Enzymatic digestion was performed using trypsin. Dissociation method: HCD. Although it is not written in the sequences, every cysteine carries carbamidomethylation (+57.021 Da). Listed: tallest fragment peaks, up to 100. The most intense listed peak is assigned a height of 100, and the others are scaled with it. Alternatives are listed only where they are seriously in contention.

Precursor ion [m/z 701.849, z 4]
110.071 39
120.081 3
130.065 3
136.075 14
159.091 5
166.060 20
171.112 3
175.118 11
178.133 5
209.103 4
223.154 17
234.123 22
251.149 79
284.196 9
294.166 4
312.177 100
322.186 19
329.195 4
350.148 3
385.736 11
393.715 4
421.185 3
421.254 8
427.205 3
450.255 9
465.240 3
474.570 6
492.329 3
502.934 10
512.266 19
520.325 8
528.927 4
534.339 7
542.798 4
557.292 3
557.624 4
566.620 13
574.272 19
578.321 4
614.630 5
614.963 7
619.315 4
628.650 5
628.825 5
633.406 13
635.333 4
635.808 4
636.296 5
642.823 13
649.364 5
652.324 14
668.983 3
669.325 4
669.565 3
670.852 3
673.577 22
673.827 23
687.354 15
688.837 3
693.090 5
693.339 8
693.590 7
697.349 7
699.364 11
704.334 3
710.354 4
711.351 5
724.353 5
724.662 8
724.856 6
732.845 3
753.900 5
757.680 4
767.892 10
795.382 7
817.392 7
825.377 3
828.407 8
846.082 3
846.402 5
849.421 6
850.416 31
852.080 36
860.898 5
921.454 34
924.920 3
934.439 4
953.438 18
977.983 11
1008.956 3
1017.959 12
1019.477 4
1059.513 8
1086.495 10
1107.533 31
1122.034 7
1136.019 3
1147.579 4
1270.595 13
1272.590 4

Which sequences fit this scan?
LHAVLVHEGQANAGHYWAYIFDHR 0.99

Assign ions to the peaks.
mz,ion
110.071,imm(H)
120.081,imm(F)
136.075,imm(Y)
159.091,imm(W)
171.112,internal AV
175.118,y1
209.103,internal HA
223.154,a2
251.149,b2
284.196,internal AVL
294.166,y2-H2O
312.177,y2
322.186,b3
350.148,internal YW
385.736,b7++
421.185,internal YWA
421.254,b4
427.205,y3
450.255,b8++
512.266,b15+++
534.339,b5
542.798,b10++
566.620,b16+++
574.272,y4
578.321,b11++
628.650,b17+++
633.406,b6
635.333,b12++
635.808,y9++
652.324,b18+++
670.852,b13++
673.577,y23++++
673.827,y23++++ M+1
687.354,y5
697.349,parent-H2O++++
699.364,b14++
704.334,y10++
724.662,y18+++
732.845,y11++
757.680,y19+++
767.892,b15++
795.382,y20+++
825.377,y13++
828.407,y21+++
849.421,b16++
850.416,y6
852.080,y22+++
860.898,y14++
921.454,y7
924.920,y15++
953.438,y16++
977.983,b18++
1008.956,y17-H2O++
1017.959,y17++
1059.513,b19++
1086.495,y18++
1107.533,y8
1136.019,y19++
1270.595,y9